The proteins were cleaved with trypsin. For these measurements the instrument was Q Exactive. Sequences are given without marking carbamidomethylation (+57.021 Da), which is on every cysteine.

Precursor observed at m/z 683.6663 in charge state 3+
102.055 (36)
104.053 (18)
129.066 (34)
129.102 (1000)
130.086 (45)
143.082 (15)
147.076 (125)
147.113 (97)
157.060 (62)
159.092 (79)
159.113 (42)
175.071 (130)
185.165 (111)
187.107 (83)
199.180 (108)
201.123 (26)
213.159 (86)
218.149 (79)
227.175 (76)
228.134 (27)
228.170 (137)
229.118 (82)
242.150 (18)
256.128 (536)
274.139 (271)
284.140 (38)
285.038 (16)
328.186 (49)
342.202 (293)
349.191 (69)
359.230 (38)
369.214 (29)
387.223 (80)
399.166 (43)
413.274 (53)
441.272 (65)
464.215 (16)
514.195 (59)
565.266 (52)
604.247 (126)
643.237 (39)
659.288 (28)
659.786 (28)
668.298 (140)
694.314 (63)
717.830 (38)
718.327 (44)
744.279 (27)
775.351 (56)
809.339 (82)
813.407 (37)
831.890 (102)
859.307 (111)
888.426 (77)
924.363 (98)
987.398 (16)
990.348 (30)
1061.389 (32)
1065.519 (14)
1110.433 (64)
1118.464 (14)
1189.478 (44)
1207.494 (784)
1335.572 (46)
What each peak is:
y1 +K	147.113
y2 +A	218.149
y3 +M	349.191
y4 +D	464.215
y5 +T	565.266
y6 +E	694.314
y7 +D	809.339
y8 +D	924.363
y9 +W	1110.433
y10 +P	1207.494
y10^2	604.247
y11 +K	1335.572
y11^2	668.298
y12^2 +V	717.830
y13^2 +D	775.351
y14^2 +L	831.890
y15^2 +L	888.426
b2 +SS	175.071
b3 +V	274.139
b4 +L	387.223
y1-H2O	129.102
y1-NH3	130.086
y2-NH3	201.123
y10-H2O	1189.478
y11-H2O^2	659.288
y11-NH3^2	659.786
b2-H2O	157.060
b3-H2O	256.128
b4-H2O	369.214
a2	147.076
a4	359.230
internal SV-CO	159.113
internal VL-CO	185.165
internal SV	187.107
internal LL-CO	199.180
internal VL	213.159
internal LL	227.175
internal VK	228.170
internal LD	229.118
internal PW	284.140
internal LDV	328.186
internal LLD	342.202
internal PWD	399.166
internal SVLL	413.274
internal VLLD	441.272
internal PWDD	514.195
internal PWDDE	643.237
internal PWDDET	744.279
immonium E	102.055
immonium M	104.053
immonium W	159.092
y12^2 iso1	718.327
Plausible peptides:
1. SSVLLDVKPWDDETDMAK (confidence 99%)
Modifications: none
Monoisotopic mass: 2047.9772 Da
Explained intensity: 94%
Bond coverage: 16 of 17
Stretches of unproven order: none